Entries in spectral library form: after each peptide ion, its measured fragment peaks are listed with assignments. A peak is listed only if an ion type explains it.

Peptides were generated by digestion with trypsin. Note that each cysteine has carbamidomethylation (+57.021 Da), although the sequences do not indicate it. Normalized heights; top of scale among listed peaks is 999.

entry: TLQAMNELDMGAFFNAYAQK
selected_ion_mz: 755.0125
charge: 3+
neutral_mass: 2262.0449
mass: [104.054,120.082,136.077,187.146,215.136,244.093,343.193,472.199,509.275,580.308,694.354,771.344,841.419,988.477,1016.468,1059.509,1116.543]
y: [325,739,293,559,383,264,322,320,536,992,831,356,999,380,264,263,447]
ion: ["immonium M","immonium F","immonium Y","a2","b2","internal-NE","b3","internal-NELD","y4","y5","y6","b7-NH3","y7","y8","b9","y9","y10"]
Match probability: 99%

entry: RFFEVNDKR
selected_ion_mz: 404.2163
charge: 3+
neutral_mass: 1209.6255
mass: [84.044,84.081,87.055,102.055,112.087,120.081,175.119,276.181,303.214,304.177,418.243,423.253,451.245,515.255,532.284,552.292,580.288]
y: [665,999,236,880,137,658,680,108,851,277,214,193,688,271,474,374,984]
ion: ["immonium E-H2O","immonium K-NH3","immonium N","immonium E","immonium R-NH3","immonium F","y1","a2","y2","b2","y3","a3","b3","y4-NH3","y4","a4","b4"]
Match probability: 99%